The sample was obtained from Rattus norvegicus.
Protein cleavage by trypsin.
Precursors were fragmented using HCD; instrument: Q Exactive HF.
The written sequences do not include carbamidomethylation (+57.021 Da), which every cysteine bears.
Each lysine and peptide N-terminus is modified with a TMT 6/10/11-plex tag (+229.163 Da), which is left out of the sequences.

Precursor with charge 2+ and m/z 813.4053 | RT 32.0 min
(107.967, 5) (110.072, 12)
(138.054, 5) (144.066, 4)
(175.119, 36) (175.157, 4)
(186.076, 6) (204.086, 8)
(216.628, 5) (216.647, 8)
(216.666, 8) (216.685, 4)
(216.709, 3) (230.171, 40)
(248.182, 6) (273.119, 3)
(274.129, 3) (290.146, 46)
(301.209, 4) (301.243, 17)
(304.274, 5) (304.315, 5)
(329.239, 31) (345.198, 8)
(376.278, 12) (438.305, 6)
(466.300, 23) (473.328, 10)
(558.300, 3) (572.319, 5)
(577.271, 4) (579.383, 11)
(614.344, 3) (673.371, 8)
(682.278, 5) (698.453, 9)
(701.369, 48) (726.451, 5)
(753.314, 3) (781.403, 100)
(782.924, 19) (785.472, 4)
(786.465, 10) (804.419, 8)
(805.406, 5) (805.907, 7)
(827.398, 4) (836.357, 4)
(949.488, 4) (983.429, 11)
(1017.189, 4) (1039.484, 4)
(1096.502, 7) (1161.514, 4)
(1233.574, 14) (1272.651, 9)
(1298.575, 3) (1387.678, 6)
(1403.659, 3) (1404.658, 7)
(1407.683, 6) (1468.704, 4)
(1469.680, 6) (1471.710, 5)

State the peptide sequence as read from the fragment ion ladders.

The precursor ion at m/z 813.4053 carries charge 2+, so its neutral mass is 1624.796 Da.

We read the y series from the C-terminus, starting from water plus a proton (19.018):
y1 175.119: +156.101 = R
y2 290.146: +115.027 = D
y(n) 682.278: +392.132 = a stretch of undetermined residues
y(n) 753.314: +71.036 = A
Last y ion to MH+: 872.49 = a stretch of undetermined residues

Here is the b series, read from the N-terminus and starting from a proton (1.007):
b1 329.239: +328.232 = V with the terminal +229.16
b2 466.300: +137.061 = H
b3 579.383: +113.083 = L/I
b4 726.451: +147.068 = F

Between the cleavages of b 726.451 and y 753.314, by the precursor mass: 147.05 = M(+15.99)

From these steps alone: VHLFM[Oxidation]A(392.132 Da)DR. Each L may be isoleucine.

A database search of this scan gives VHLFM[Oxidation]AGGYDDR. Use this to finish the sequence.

392.132 = GGYD (calculated 392.133)
Calculated mass 1624.787 Da; observed 1624.796 Da.

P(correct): 0.99
Fragment ions: 175.119 -> y1; 290.146 -> y2; 682.278 -> y6; 753.314 -> y7; 329.239 -> b1; 466.300 -> b2; 579.383 -> b3; 726.451 -> b4; 273.119 -> y2-NH3; 836.357 -> y8-CH4SO; 983.429 -> y9-CH4SO; 1096.502 -> y10-CH4SO; 1233.574 -> y11-CH4SO; 1272.651 -> b10-CH4SO; 1387.678 -> b11-CH4SO; 301.243 -> a1; 438.305 -> a2; 698.453 -> a4; 781.403 -> precursor-CH4SO²⁺; 110.072 -> imm(H); 230.171 -> intact tag